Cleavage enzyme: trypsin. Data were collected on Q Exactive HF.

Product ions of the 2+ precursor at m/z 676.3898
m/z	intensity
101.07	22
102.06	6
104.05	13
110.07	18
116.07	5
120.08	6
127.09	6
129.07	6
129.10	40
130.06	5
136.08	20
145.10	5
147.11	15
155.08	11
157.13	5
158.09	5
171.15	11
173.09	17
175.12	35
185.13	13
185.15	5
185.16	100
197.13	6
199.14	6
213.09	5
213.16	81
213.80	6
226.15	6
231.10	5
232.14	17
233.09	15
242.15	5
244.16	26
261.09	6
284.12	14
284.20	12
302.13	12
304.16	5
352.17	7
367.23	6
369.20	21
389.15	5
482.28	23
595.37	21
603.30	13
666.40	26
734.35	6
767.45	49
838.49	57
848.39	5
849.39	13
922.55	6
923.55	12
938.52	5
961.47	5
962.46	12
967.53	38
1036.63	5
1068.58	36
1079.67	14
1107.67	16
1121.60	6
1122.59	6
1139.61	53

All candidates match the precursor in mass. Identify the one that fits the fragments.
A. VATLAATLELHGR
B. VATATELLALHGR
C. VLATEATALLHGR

VLATEATALLHGR, option C. Matches among the b and y ions: 5 for A, 5 for B and 13 for C.

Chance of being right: 0.99
Fragment matches:
mz,ion
185.16,a2
213.16,b2
838.49,y8
1139.61,y11
767.45,y7
967.53,y9
1068.58,y10
175.12,y1
666.40,y6
482.28,y4
369.20,y3
595.37,y5
110.07,immonium H
232.14,y2
173.09,internal-AT
284.12,internal-ATE-H2O
185.13,internal-LA
284.20,b3
302.13,internal-ATE
155.08,internal-AT-H2O
352.17,y3-NH3
1122.59,y11-NH3
1121.60,y11-H2O
367.23,b4-H2O
102.06,immonium E
145.10,internal-AT-CO
213.09,internal-TE-H2O
231.10,internal-TE
157.13,internal-LA-CO
158.09,y1-NH3